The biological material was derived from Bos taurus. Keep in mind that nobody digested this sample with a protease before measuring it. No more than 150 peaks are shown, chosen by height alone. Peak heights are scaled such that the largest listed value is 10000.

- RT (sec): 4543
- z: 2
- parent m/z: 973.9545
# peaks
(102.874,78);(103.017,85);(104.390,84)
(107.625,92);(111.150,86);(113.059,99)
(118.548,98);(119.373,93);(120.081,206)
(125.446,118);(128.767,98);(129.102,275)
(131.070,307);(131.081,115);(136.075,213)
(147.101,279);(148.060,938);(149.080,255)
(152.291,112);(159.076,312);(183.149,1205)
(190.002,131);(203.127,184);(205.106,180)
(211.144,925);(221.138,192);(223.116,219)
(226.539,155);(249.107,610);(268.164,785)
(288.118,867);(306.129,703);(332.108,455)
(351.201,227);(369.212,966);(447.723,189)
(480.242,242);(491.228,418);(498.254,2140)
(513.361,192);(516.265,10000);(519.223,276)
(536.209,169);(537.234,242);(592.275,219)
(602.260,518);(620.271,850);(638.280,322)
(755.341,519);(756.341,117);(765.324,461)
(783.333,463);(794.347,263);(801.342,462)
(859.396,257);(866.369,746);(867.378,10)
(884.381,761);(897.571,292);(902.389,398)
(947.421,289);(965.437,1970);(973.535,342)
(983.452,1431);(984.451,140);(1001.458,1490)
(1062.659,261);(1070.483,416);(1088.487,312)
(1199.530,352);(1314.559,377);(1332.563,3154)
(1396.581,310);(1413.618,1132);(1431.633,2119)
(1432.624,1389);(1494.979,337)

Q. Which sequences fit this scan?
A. EPFYTYTVSEDVPIGTE
Probability correct: 99%
Runners-up: none in contention

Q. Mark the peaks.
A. F immonium at 120.081 | internal GT-CO at 131.081 | Y immonium at 136.075 | y1 at 148.060 | internal GT at 159.076 | internal PI-CO at 183.149 | internal PI at 211.144 | y2 at 249.107 | internal PIG at 268.164 | y3-H2O at 288.118 | y3 at 306.129 | internal SED at 332.108 | internal PIGT at 369.212 | y5-H2O at 498.254 | y5 at 516.265 | b4-H2O at 519.223 | b4 at 537.234 | b5-H2O at 620.271 | b5 at 638.280 | b6-H2O at 783.333 | b6 at 801.342 | y8 at 859.396 | b7-H2O at 884.381 | b7 at 902.389 | p-NH3²⁺ at 965.437 | b8-H2O at 983.452 | b8-H2O+i at 984.451 | b8 at 1001.458 | b9-H2O at 1070.483 | b9 at 1088.487 | b10-H2O at 1199.530 | b11-H2O at 1314.559 | b11 at 1332.563 | b12-H2O at 1413.618 | b12 at 1431.633 | b12+i at 1432.624

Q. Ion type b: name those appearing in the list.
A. b4, b5, b6, b7, b8, b9, b11 and b12.

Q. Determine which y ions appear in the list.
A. y1, y2, y3, y5 and y8.

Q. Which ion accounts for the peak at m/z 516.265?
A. The signal at m/z 516.265 corresponds to y5, namely the last 5 residues (PIGTE), charge 1+.